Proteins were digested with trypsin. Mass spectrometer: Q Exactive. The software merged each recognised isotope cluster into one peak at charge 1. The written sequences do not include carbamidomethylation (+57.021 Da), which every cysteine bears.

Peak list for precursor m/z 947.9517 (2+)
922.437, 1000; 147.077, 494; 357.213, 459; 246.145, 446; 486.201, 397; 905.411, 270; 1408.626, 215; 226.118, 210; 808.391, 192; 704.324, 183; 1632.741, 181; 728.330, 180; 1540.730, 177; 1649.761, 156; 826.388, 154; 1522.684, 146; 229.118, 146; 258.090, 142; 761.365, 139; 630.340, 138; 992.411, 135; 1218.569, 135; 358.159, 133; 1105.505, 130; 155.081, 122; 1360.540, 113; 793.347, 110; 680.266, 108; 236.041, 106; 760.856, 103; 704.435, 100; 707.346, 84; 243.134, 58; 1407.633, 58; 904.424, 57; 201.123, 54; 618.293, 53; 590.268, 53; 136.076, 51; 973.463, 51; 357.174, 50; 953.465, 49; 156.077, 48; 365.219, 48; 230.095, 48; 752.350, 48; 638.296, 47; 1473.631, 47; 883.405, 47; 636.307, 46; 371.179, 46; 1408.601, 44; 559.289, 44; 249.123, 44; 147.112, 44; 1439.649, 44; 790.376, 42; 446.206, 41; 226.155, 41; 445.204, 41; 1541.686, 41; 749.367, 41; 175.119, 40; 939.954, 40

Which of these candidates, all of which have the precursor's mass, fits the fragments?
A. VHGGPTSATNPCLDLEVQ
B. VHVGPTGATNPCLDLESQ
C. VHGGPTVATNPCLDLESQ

A: VHGGPTSATNPCLDLEVQ.

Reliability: 99%
Ions assigned: y1 = 147.08, int. GP = 155.08, y2-NH3 = 229.12, int. PC-CO = 230.10, int. LE = 243.13, y2 = 246.15, int. PC = 258.09, y3-H2O = 357.17, y3-NH3 = 358.16, int. PCLD = 486.20, b12(2+) = 590.27, b7-H2O = 618.29, b7 = 636.31, b13-NH3(2+) = 638.30, b14(2+) = 704.32, b8 = 707.35, int. PCLDLE = 728.33, b15-NH3(2+) = 752.35, b15(2+) = 760.86, b15(2+) M+1 = 761.37, b9-H2O = 790.38, b9 = 808.39, b10-H2O = 904.42, b10-NH3 = 905.41, b10 = 922.44, y8 = 973.46, b14 = 1407.63, b16-NH3 = 1632.74, b16 = 1649.76